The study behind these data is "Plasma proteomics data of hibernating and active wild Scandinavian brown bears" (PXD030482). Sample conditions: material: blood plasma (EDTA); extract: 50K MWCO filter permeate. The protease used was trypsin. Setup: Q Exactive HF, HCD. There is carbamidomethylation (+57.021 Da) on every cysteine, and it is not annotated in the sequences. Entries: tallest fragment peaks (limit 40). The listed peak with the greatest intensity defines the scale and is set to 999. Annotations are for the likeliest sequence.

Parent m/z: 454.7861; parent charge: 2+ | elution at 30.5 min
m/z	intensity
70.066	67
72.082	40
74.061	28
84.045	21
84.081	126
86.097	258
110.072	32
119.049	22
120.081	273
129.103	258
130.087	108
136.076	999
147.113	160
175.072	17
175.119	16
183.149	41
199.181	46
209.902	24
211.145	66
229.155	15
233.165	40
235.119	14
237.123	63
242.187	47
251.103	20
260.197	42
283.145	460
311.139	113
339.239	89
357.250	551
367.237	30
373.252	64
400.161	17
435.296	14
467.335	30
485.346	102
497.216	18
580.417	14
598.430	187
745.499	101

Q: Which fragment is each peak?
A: 147.113 y1 +K; 260.197 y2 +L; 357.250 y3 +P; 485.346 y4 +K; 598.430 y5 +L; 745.499 y6 +F; 373.252 y6++; 311.139 b2 +YF; 129.103 y1-H2O; 130.087 y1-NH3; 242.187 y2-H2O; 339.239 y3-H2O; 467.335 y4-H2O; 283.145 a2; 183.149 internal PL-CO; 211.145 internal PL; 70.066 Imm-P; 84.081 Imm-K-NH3; 86.097 Imm-L/I; 120.081 Imm-F; 136.076 Imm-Y

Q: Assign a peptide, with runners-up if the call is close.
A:
1) YFLKPLK (confidence 99%)

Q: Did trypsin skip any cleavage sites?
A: Zero missed sites.